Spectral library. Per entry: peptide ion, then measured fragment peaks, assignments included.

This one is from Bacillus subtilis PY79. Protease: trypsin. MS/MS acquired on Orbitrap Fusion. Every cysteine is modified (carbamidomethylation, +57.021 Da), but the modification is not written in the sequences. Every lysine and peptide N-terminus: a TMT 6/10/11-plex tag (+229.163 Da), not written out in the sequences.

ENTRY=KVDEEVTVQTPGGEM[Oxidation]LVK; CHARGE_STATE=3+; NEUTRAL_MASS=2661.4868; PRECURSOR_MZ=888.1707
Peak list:
1059.613;100 (b(5)),259.268;62,621.363;46 (b(7)-H2O++),1011.608;46 (y(8)-CH4SO),630.369;37 (b(7)++),
1031.618;35 (a(5)),376.277;31 (y(1)),579.845;30 (b(6)++),401.267;27 (b(3)++),475.346;22 (y(2)),
1075.605;21 (y(8)),230.171;17 (whole tag),801.527;15 (b(3)),588.431;15 (y(3)),1231.733;14 (a(7)),
1158.681;14 (b(6)),608.360;14,914.555;14 (y(7)-CH4SO),671.469;13 (y(4)-CH4SO),565.847;12,
1259.729;12 (b(7)),1241.719;11 (b(7)-H2O),465.788;9 (b(4)++),670.898;8 (b(8)-H2O++),587.431;8 (b(1)),
857.533;8 (y(6)-CH4SO),1330.801;8 (a(8)),743.933;7 (b(9)++),930.570;7 (b(4)),1112.657;7 (y(9)-CH4SO),
341.147;7 (int(PGGE)),679.904;7 (b(8)++),424.184;6,902.576;6 (a(4)),1130.687;6 (a(6)),
1215.708;6,688.417;5,423.199;5,1358.798;5 (b(8)),1486.858;4 (b(9)),
1340.785;4 (b(8)-H2O),506.307;4,620.864;4,1083.589;4,1223.690;3,
800.513;3 (y(5)-CH4SO),978.553;3 (y(7)),313.152;3 (int(TPGG)),176.160;3,529.809;3,
537.269;3,686.500;3 (b(2)),573.272;3,173.129;3,1240.717;3 (y(10)-CH4SO),
155.082;3 (int(PG)),735.467;3 (y(4)),902.483;3,601.268;3 (int(PGGEM[Oxidation]L)),579.345;2,
488.183;2 (int(PGGEM[Oxidation])),643.393;2,656.901;2,941.529;2
//
Conf.: 99%

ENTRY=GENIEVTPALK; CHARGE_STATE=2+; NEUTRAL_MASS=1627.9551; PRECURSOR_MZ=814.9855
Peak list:
259.272;100,893.396;38,1628.967;38 (parent),230.171;36 (whole tag),1564.804;34,
772.407;27 (b(5)),657.452;24 (y(4)),343.255;18,672.415;16,376.277;15 (y(1)),
1406.672;14,871.475;13 (b(6)),530.279;13 (b(3)),972.523;12 (b(7)),1109.470;10,
456.340;10,1470.832;9,615.368;9 (a(4)),315.260;9,643.364;9 (b(4)),
758.500;8 (y(5)),1008.423;8,477.225;7,531.236;7,1222.555;6,
489.362;6 (y(2)),416.236;6 (b(2)),175.119;6,905.533;6,744.411;6 (a(5)),
928.507;5,557.388;5,176.160;4,188.160;4,729.436;4,
812.474;4,120.081;4,986.611;4 (y(7)),1610.955;4,388.240;4 (a(2)),
857.568;3 (y(6)),1140.611;3 (b(9)),428.345;3,739.887;3,1088.585;3,
502.285;3 (a(3)),999.637;3,843.480;3 (a(6)),954.510;3 (b(7)-H2O),751.322;3,
575.399;3,389.161;3,753.338;3,772.495;2,287.193;2 (b(1)),
714.474;2,962.415;2,1253.695;2 (b(10)),1335.644;2,1389.656;2,
457.253;2,644.422;2,959.545;2,944.528;2 (a(7))
//
Conf.: 99%

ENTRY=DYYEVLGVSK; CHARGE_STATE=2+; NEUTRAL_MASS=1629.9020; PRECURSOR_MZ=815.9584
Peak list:
259.267;100,800.368;31 (b(4)),230.171;26 (whole tag),345.198;20 (b(1)),899.437;13 (b(5)),
508.262;11 (b(2)),1630.914;10 (parent),671.326;10 (b(3)),619.400;9 (y(4)),463.309;9 (y(2)),
376.277;9 (y(1)),732.484;8 (y(5)),772.374;8 (a(4)),1069.542;7 (b(7)),480.267;6 (a(2)),
1012.520;6 (b(6)),248.181;6,136.076;6 (imm Y),643.331;6 (a(3)),273.213;5,
188.160;5,729.437;4,176.160;4,871.442;4 (a(5)),831.553;3 (y(6)),
658.398;3,1472.781;3,110.071;3,545.315;2,960.594;2 (y(7)),
562.378;2 (y(3)),299.139;2,293.114;2 (int(YE)),1123.655;2 (y(8)),984.526;1 (a(6)),
315.260;1,120.081;1,609.358;1,456.178;1 (int(YYE)),848.425;1,
630.403;1,1168.606;1 (b(8)),175.119;1,155.082;1,317.259;1,
919.460;1,306.180;1
//
Conf.: 99%

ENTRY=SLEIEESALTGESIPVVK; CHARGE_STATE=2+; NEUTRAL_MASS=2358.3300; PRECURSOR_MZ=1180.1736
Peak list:
259.267;100,671.467;88 (y(4)),559.331;63 (b(3)),376.277;39 (y(1)),230.171;36 (whole tag),
801.458;34 (b(5)),930.500;32 (b(6)),475.346;29 (y(2)),1088.569;28 (b(8)),1017.533;27 (b(7)),
672.414;26 (b(4)),1070.559;23 (b(8)-H2O),317.203;18 (b(1)),1201.653;17 (b(9)),430.287;16 (b(2)),
531.336;13 (a(3)),999.522;12 (b(7)-H2O),402.293;8 (a(2)),773.463;7 (a(5)),1302.701;7 (b(10)),
644.420;6 (a(4)),197.129;6 (int(PV)),1057.648;6 (y(8)),902.506;6 (a(6)),176.160;6,
289.208;6 (a(1)),1060.575;5 (a(8)),514.338;5,188.160;5,989.538;5 (a(7)),
871.584;5 (y(6)),1488.765;5 (b(12)),784.552;5 (y(5)),500.265;4,1575.798;4 (b(13)),
169.134;4 (int(PV-CO)),513.341;4,1158.694;4 (y(9)),574.414;4 (y(3)),1284.691;3 (b(10)-H2O),
1557.788;3 (b(13)-H2O),288.120;3 (int(ESA)),357.142;3,178.234;2,1173.659;2 (a(9)),
243.135;2 (int(LE)),1042.563;2,296.198;2 (int(PVV)),1359.723;2 (b(11)),635.423;2,
470.226;2,328.115;2,401.233;2,1258.682;2,412.277;2 (b(2)-H2O),
670.464;2,215.140;2 (int(LT)),558.332;2,1271.776;2 (y(10)),248.181;2,
912.490;2 (b(6)-H2O),401.203;2 (int(ESAL)),631.363;2,375.152;2 (int(TGES))
//
Conf.: 99%

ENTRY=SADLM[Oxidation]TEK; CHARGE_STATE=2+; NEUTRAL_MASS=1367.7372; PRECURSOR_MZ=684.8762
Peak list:
259.266;100,652.879;54 (parent-CH4SO++),1146.616;44,503.268;36 (b(3)),230.171;27 (whole tag),
802.489;13 (y(5)-CH4SO),505.320;13 (y(2)),376.277;12 (y(1)),689.405;10 (y(4)-CH4SO),616.352;10 (b(4)),
606.368;9 (y(3)),475.273;8 (a(3)),588.357;8 (y(3)-H2O),317.203;8 (b(1)),1129.603;7,
699.389;7 (b(5)-CH4SO),289.208;6 (a(1)),1286.739;6,929.480;6 (b(7)-CH4SO),1075.585;6,
617.840;5,388.240;5 (b(2)),988.549;5 (y(7)-CH4SO),1260.725;4,176.160;4,
188.160;4,947.490;4,614.336;4,917.515;4 (y(6)-CH4SO),800.436;4 (b(6)-CH4SO),
677.366;3,360.246;3 (a(2)),431.283;3,1128.612;2,1210.618;2,
1195.592;2,1103.592;2,589.344;2 (y(3)-NH3),901.483;2,273.213;2,
301.244;1,732.411;1,782.427;1,645.367;1,1076.573;1,
911.470;1,663.388;1,772.441;1,990.494;1,763.388;1 (b(5)),
717.401;1,1117.599;1,473.330;1,1111.586;1,405.267;1,
531.278;1,546.310;1,406.251;1,1192.605;1
//
Conf.: 99%